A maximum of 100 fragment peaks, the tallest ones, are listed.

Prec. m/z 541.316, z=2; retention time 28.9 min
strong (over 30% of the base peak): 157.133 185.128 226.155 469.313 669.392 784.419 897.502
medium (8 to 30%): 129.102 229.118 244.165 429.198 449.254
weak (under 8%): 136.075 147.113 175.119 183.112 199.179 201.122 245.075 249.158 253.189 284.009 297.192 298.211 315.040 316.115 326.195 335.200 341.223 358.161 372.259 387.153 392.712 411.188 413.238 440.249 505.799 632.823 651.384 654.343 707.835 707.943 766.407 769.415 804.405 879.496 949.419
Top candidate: AILDEAPKPK (very high)
Modifications: none | Matched intensity: 94% | Cleavages seen: 8 of 9 | Protein match: Splicing factor YJU2 (YJU2, Q9BW85) | Residues: 232-241 | Taxon: Homo sapiens | Precursor neutral mass: 1080.617 Da
Identified fragments:
mz,ion
147.11,y1
244.17,y2
372.26,y3
469.31,y4
669.39,y6
335.20,y6 2+
784.42,y7
392.71,y7 2+
897.50,y8
449.25,y8 2+
505.80,y9 2+
185.13,b2
298.21,b3
413.24,b4
129.10,y1-H2O
226.16,y2-H2O
651.38,y6-H2O
326.20,y6-H2O 2+
766.41,y7-H2O
879.50,y8-H2O
440.25,y8-H2O 2+
157.13,a2
201.12,LD-CO internal
229.12,LD internal
245.08,DE internal
297.19,APK internal
316.12,DEA internal
358.16,LDE internal
429.20,LDEA internal

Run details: The specimen is from Homo sapiens. Fragmentation | HCD.